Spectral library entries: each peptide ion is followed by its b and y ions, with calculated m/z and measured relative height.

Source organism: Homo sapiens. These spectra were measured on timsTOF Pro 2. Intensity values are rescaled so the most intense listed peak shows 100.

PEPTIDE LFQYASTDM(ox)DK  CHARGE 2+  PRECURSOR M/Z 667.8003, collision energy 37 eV
625.250	32	y5
710.351	33	b6
712.282	30	y6
783.319	100	y7
946.382	20	y8

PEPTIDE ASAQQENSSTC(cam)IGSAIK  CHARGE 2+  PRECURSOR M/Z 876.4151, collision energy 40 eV
418.266	100	y4
475.287	60	y5
486.231	60	b5
588.372	56	y6
615.273	44	b6
729.316	48	b7
748.402	37	y7
816.348	24	b8
849.450	59	y8
903.380	39	b9
936.482	23	y9
1023.514	29	y10
1137.557	39	y11
1266.599	43	y12
1394.658	38	y13
1421.596	10	b14
1522.717	15	y14

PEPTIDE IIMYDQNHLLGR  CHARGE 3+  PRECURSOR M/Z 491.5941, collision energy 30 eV
227.175	43	b2
232.140	29	y2
345.224	6	y3
458.309	65	y4
476.752	37	y8++
558.283	68	y9++
595.367	31	y5
623.803	100	y10++
709.410	31	y6
837.469	18	y7
952.496	49	y8
1015.467	26	b8
1115.559	39	y9

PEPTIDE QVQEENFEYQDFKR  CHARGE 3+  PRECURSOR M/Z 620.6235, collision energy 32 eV
356.193	83	b3
450.282	59	y3
493.241	81	y7++
565.309	52	y4
623.796	76	y9++
688.318	71	y10++
693.368	85	y5
728.321	65	b6
752.839	100	y11++
816.868	66	y12++
856.431	65	y6
866.402	29	y13++
875.389	37	b7
1132.542	32	y8

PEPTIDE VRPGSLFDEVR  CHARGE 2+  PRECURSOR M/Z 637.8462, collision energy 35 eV
256.177	60	b2
274.187	77	y2
403.230	37	y3
410.251	55	b4
497.283	47	b5
518.257	36	y4
610.367	50	b6
665.325	37	y5
757.436	42	b7
778.409	27	y6
872.462	67	b8
922.463	38	y8
1001.505	17	b9
1019.516	100	y9
1100.573	30	b10

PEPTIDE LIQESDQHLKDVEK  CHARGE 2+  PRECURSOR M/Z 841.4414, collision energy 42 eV
276.155	92	y2
355.234	44	b3
375.224	70	y3
484.277	98	b4
490.251	72	y4
571.309	100	b5
618.346	71	y5
686.336	50	b6
731.430	84	y6
951.453	30	b8
996.547	50	y8
1064.537	16	b9
1111.574	70	y9
1192.632	20	b10
1198.606	50	y10
1307.659	79	b11
1327.649	96	y11
1406.727	71	b12

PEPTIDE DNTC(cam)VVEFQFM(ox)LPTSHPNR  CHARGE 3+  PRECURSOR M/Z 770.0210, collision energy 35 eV
230.077	37	b2
331.125	29	b3
386.215	39	y3
404.707	22	y7++
461.249	25	y8++
491.155	33	b4
523.274	32	y4
534.766	18	y9++
590.224	36	b5
608.301	26	y10++
610.306	22	y5
672.330	22	y11++
689.292	22	b6
711.353	13	y6
745.864	13	y12++
808.406	37	y7
810.385	30	y13++
818.335	18	b7
859.920	100	y14++
909.454	26	y15++
921.490	17	y8
965.403	17	b8
989.469	17	y16++
1039.993	15	y17++
1068.526	12	y9
1215.594	11	y10
1343.652	16	y11

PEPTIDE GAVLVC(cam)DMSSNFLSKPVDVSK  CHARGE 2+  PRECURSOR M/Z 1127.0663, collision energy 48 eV
333.213	63	y3
440.287	37	b5
448.240	62	y4
600.317	37	b6
644.361	100	y6
772.456	26	y7
846.385	63	b8
859.488	19	y8
972.572	34	y9
1281.560	34	b12
1407.748	28	y13

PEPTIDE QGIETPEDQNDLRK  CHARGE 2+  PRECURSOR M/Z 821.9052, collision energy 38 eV
299.171	71	b3
416.298	69	y3
428.214	55	b4
529.262	70	b5
755.357	76	b7
773.426	72	y6
870.384	73	b8
888.453	77	y7
1017.496	76	y8
1114.549	100	y9
1215.596	51	y10
1457.723	26	y12

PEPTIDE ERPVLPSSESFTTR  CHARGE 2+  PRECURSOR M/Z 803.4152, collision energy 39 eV
286.151	97	b2
524.283	49	y4
611.315	100	y5
827.389	85	y7
1011.474	79	y9
1320.679	25	y12
1330.664	44	b12

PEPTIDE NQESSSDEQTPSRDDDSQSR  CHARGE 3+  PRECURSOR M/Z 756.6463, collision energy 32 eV
243.109	49	b2
372.151	48	b3
905.378	73	y16++
948.894	100	y17++
1013.415	50	y18++
1047.410	24	b19++

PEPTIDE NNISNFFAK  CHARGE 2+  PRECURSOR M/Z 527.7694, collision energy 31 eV
218.150	37	y2
229.093	40	b2
365.218	36	y3
512.287	66	y4
543.252	31	b5
626.330	32	y5
713.362	100	y6
826.446	46	y7
837.389	77	b7
940.489	24	y8

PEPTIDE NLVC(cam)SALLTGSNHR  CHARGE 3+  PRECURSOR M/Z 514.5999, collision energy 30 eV
312.178	13	y2
426.221	11	y3
449.249	19	y8++
484.767	16	y9++
513.253	10	y4
528.283	16	y10++
570.274	100	y5
608.299	17	y11++
645.302	10	b6
657.833	8	y12++
671.322	89	y6
758.387	11	b7
784.406	43	y7
897.490	14	y8
968.527	9	y9
1055.559	13	y10
1215.590	14	y11

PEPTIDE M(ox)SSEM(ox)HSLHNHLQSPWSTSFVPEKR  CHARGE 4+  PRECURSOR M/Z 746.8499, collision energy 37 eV
303.214	57	y2
314.692	9	y5++
431.743	48	y7++
432.257	45	y3
482.267	59	y8++
525.783	64	y9++
529.309	100	y4
536.713	37	b9++
628.378	98	y5
662.264	47	b11++
710.865	95	y12++
718.806	47	b12++
735.244	38	b6
774.894	49	y13++
775.446	55	y6
822.276	64	b7
826.351	63	b14++
862.478	45	y7
874.878	78	b15++
963.526	34	y8
967.917	70	b16++
1050.558	29	y9
1186.462	32	b10